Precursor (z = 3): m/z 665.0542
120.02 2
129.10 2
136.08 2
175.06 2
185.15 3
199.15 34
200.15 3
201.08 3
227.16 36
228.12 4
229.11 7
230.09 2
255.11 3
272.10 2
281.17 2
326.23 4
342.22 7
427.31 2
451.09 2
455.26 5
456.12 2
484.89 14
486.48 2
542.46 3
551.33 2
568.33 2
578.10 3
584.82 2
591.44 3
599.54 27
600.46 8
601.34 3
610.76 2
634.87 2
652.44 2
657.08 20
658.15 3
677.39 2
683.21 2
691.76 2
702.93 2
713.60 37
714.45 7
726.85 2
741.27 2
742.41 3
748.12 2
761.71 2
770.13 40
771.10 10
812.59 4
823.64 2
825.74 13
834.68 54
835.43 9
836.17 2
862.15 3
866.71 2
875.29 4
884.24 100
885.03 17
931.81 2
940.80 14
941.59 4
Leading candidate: ILVELIDNDRVIGGITPR
Conf.: very strong, 99%
Runners-up: none
Mods: none
Calculated mass: 1992.1368 Da
Mass error: +2.0 ppm
Bonds covered: 10 of 17
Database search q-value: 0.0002
Observed mass: 1992.141 Da
Order not fixed by the main ion series: V11-G14, I15-R18
Explained peaks: y4 = 486.48 | y8 = 812.59 | y9^2+ = 484.89 | y10^2+ = 542.46 | y11^2+ = 599.54 | y12^2+ = 657.08 | y14^2+ = 770.13 | y15^2+ = 834.68 | y16^2+ = 884.24 | y17^2+ = 940.80 | b2 = 227.16 | b3 = 326.23 | b4 = 455.26 | b10^2+ = 591.44 | y2-17 = 255.11 | y15-18^2+ = 825.74 | a2 = 199.15 | a4 = 427.31 | y7 or y13^2+ = 713.60 | b4 iso1 = 456.12

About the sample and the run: Organisms in this study: Rhizobium sp. Leaf68 and Sphingomonas sp. Leaf257. Protease for the digest: trypsin. The measurements used Orbitrap Fusion as the mass spectrometer and HCD for fragmentation. Fragments were measured at unit resolution, so match them within 0.5 m/z.